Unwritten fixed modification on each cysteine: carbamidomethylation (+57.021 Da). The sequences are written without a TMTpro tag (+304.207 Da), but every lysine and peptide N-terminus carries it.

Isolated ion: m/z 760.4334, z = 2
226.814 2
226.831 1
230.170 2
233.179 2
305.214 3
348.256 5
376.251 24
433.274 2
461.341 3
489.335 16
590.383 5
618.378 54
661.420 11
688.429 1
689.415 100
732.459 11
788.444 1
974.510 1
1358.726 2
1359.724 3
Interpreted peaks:
788.44,y4
974.51,y6 +AD
433.27,b1 +Q
305.21,intact tag
ID: QLADSYSK, probable, 90%
Elemental formula: C55[13C]14H112N12[15N]4O21 | Theoretical neutral mass: 1518.8539 Da | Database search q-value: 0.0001 | Precursor neutral mass: 1518.852 Da | Order not fixed by the main ion series: A3-D4, S5-K8

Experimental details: For digestion, trypsin was used. The spectra were recorded on Orbitrap Fusion Lumos.